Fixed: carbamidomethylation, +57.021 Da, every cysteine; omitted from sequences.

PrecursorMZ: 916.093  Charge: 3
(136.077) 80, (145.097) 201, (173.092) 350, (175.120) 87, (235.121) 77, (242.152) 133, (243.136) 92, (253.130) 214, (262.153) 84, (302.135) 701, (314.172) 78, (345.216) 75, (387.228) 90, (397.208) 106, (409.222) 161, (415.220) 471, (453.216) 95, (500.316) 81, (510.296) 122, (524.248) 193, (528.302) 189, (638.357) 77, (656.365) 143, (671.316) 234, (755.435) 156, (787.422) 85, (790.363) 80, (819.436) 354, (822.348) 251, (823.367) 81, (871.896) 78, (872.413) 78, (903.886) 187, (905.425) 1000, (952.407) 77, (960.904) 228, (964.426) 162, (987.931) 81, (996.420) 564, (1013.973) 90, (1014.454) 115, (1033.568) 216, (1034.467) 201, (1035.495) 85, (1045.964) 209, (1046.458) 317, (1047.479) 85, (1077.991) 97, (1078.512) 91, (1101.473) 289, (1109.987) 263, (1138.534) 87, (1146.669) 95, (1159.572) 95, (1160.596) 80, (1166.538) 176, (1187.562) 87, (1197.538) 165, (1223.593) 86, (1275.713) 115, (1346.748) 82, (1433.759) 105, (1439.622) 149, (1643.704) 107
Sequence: TAELLQVANYGM(ox)GGQYEPHFDFSR - 0.99
PTMs: oxidation on M12 | Calculated monoisotopic mass: 2745.2493 Da | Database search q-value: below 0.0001 | Observed mass: 2745.257 Da | Residues the ladder does not order: T1-A2, G13-Q15, P18-H19
Fragment matches:
(136.077) 80 <Y immonium>, (145.097) 201 <a2>, (173.092) 350 <b2>, (175.120) 87 <y1>, (235.121) 77 <int PH>, (242.152) 133 <int LQ>, (243.136) 92 <int EL>, (253.130) 214 <none>, (262.153) 84 <y2>, (302.135) 701 <b3>, (314.172) 78 <int AEL>, (345.216) 75 <none>, (387.228) 90 <a4>, (397.208) 106 <b4-H2O>, (409.222) 161 <y3>, (415.220) 471 <b4>, (453.216) 95 <y7^2>, (500.316) 81 <none>, (510.296) 122 <b5-H2O>, (524.248) 193 <y4>, (528.302) 189 <b5>, (638.357) 77 <b6-H2O>, (656.365) 143 <b6>, (671.316) 234 <y5>, (755.435) 156 <b7>, (787.422) 85 <none>, (790.363) 80 <y6-H2O>, (819.436) 354 <none>, (822.348) 251 <y14^2>, (823.367) 81 <none>, (871.896) 78 <none>, (872.413) 78 <none>, (903.886) 187 <y15^2>, (905.425) 1000 <y7>, (952.407) 77 <y16-NH3^2>, (960.904) 228 <y16^2>, (964.426) 162 <y17-CH4SO^2>, (987.931) 81 <none>, (996.420) 564 <y17^2>, (1013.973) 90 <none>, (1014.454) 115 <none>, (1033.568) 216 <none>, (1034.467) 201 <y8>, (1035.495) 85 <none>, (1045.964) 209 <y18^2>, (1046.458) 317 <y18^2 iso1>, (1047.479) 85 <none>, (1077.991) 97 <y19-CH4SO^2>, (1078.512) 91 <none>, (1101.473) 289 <y19-NH3^2>, (1109.987) 263 <y19^2>, (1138.534) 87 <none>, (1146.669) 95 <none>, (1159.572) 95 <none>, (1160.596) 80 <b11>, (1166.538) 176 <y20^2>, (1187.562) 87 <none>, (1197.538) 165 <y9>, (1223.593) 86 <none>, (1275.713) 115 <none>, (1346.748) 82 <none>, (1433.759) 105 <none>, (1439.622) 149 <y12>, (1643.704) 107 <y14>

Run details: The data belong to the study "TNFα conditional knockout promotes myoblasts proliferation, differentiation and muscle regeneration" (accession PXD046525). Source species: Mus musculus. Sample conditions: material: primary myoblasts; genotype: floxed control (Tnf flox); time: 2 days differentiation; extract: cytoplasmic protein fraction. Enzymatic digestion was performed using trypsin. Recorded with HCD fragmentation (instrument: Orbitrap Exploris 480).